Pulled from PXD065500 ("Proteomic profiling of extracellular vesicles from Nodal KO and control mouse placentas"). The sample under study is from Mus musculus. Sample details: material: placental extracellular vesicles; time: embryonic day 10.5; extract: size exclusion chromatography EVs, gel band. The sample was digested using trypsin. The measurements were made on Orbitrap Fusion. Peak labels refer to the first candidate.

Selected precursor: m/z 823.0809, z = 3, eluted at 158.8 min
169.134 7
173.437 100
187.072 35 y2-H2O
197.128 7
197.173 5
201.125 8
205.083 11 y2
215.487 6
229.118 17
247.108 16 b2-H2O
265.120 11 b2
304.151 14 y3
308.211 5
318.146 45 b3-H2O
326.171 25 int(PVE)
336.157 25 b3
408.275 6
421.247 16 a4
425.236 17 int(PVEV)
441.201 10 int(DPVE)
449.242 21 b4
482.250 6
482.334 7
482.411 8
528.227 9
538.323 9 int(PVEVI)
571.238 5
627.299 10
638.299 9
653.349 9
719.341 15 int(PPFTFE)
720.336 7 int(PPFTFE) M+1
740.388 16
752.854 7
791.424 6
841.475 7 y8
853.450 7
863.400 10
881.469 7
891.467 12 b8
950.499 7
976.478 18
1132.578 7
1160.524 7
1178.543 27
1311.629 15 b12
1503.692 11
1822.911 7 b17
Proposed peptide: YTALPPFTFESGISDPVEVIVEG
Estimated confidence: good
Modifications: none | Calculated monoisotopic mass: 2466.2206 Da | Precursor mass error: +0.1 ppm | Bond coverage: 9 of 22 | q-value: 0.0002 | Species: Mus musculus | Observed mass: 2466.221 Da